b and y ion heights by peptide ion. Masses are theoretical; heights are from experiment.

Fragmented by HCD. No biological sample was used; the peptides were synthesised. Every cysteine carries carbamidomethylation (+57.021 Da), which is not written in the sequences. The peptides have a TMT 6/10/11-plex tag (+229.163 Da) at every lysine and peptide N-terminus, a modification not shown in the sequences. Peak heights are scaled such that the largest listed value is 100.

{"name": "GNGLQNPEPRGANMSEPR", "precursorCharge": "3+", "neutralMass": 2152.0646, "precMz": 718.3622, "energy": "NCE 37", "moz": [175.119, 272.172, 287.192, 401.235, 458.256, 557.775, 571.340, 646.849, 670.822, 699.399, 767.900, 813.442, 861.388, 876.926, 941.457, 989.984, 1039.537], "int": [14, 100, 4, 2, 10, 43, 15, 5, 4, 14, 4, 21, 6, 13, 46, 4, 15], "ann": ["y1", "y2", "b1", "b2", "b3", "y10^2", "b4", "b10^2", "y12^2", "b5", "b13^2", "b6", "y8", "y16^2", "b16^2", "b17^2", "b8"]}

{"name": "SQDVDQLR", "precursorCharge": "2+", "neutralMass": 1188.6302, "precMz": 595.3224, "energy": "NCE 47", "moz": [175.119, 288.203, 317.202, 416.262, 445.261, 531.289, 560.288, 630.357, 659.356, 745.384, 774.383, 873.442, 902.442], "int": [92, 13, 22, 84, 19, 6, 100, 28, 13, 4, 40, 2, 7], "ann": ["y1", "y2", "b1", "y3", "b2", "y4", "b3", "y5", "b4", "y6", "b5", "y7", "b6"]}

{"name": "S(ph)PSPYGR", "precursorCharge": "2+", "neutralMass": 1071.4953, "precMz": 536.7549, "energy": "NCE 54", "moz": [175.119, 232.140, 395.204, 397.169, 492.257, 579.289, 676.341], "int": [100, 19, 7, 12, 38, 17, 23], "ann": ["y1", "y2", "y3", "b1", "y4", "y5", "y6"]}

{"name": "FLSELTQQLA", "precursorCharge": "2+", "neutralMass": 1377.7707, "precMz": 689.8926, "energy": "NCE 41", "moz": [377.239, 490.323, 577.355, 706.397, 819.481, 920.529, 1048.588], "int": [18, 19, 22, 100, 46, 20, 14], "ann": ["b1", "b2", "b3", "b4", "b5", "b6", "b7"]}

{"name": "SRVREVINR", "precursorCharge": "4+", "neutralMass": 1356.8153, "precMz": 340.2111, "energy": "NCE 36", "moz": [175.119, 237.155, 243.496, 286.510, 286.690, 289.162, 317.202, 357.228, 364.740, 393.733, 395.242, 402.246, 443.267, 478.796, 501.314, 572.372, 630.357], "int": [100, 19, 7, 21, 4, 59, 6, 4, 8, 8, 8, 48, 9, 7, 20, 6, 14], "ann": ["y1", "b2^2", "b4^3", "b5^3", "b3^2", "y2", "b1", "b7^3", "b4^2", "y6^2", "b8^3", "y3", "y7^2", "b6^2", "y4", "b3", "y5"]}

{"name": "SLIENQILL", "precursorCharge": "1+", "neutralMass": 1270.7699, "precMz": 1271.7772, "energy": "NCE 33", "moz": [317.202, 430.286, 543.370, 672.413, 786.456, 914.514, 1027.599, 1140.683], "int": [39, 92, 72, 66, 42, 100, 40, 7], "ann": ["b1", "b2", "b3", "b4", "b5", "b6", "b7", "b8"]}

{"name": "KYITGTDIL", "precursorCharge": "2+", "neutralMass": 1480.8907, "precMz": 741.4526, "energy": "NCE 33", "moz": [245.186, 482.815, 511.326, 561.850, 587.428, 619.363, 675.905, 750.491, 863.576, 1237.719], "int": [1, 5, 3, 5, 2, 100, 22, 1, 1, 2], "ann": ["y2", "b4^2", "b5^2", "b6^2", "b1", "b7^2", "b8^2", "b2", "b3", "b7"]}

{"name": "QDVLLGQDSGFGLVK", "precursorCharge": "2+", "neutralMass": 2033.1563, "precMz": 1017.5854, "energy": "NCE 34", "moz": [358.229, 376.276, 473.256, 475.344, 572.324, 588.428, 645.450, 685.408, 792.518, 798.492, 849.540, 855.514, 936.572, 983.572, 1051.599, 1098.599, 1179.657, 1185.631, 1236.679, 1242.653, 1349.763, 1389.721, 1446.743, 1462.847, 1559.827, 1561.915], "int": [30, 90, 100, 33, 60, 9, 21, 61, 6, 40, 8, 10, 27, 7, 8, 15, 3, 2, 18, 2, 7, 2, 1, 3, 1, 2], "ann": ["b1", "y1", "b2", "y2", "b3", "y3", "y4", "b4", "y5", "b5", "y6", "b6", "y7", "b7", "y8", "b8", "y9", "b9", "y10", "b10", "y11", "b11", "b12", "y12", "b13", "y13"]}

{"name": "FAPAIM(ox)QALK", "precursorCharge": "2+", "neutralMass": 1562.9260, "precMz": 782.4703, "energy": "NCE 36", "moz": [376.276, 377.239, 448.276, 489.360, 545.328, 558.836, 560.397, 594.355, 616.366, 688.456, 729.450, 835.491, 876.485, 948.575, 1004.544, 1019.612, 1075.581, 1116.665, 1187.702, 1188.665], "int": [41, 75, 100, 25, 3, 8, 21, 2, 29, 19, 29, 7, 4, 3, 4, 2, 5, 17, 4, 3], "ann": ["y1", "b1", "b2", "y2", "b3", "y8^2", "y3", "y9^2", "b4", "y4", "b5", "y5", "b6", "y6", "b7", "y7", "b8", "y8", "y9", "b9"]}

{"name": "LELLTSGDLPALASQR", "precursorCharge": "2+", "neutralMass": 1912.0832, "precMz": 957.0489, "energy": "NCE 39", "moz": [175.119, 303.178, 343.254, 390.210, 461.247, 472.297, 574.331, 585.381, 645.368, 698.465, 742.421, 799.513, 855.505, 886.545, 943.566, 970.532, 1027.553, 1058.593, 1114.585, 1171.677, 1215.633, 1328.717, 1339.767, 1441.801, 1570.844], "int": [27, 6, 46, 9, 9, 100, 5, 51, 3, 29, 20, 11, 62, 3, 2, 2, 5, 28, 9, 9, 12, 7, 2, 4, 2], "ann": ["y1", "y2", "b1", "y3", "y4", "b2", "y5", "b3", "y6", "b4", "y7", "b5", "y8", "b6", "b7", "y9", "y10", "b8", "y11", "b9", "y12", "y13", "b11", "y14", "y15"]}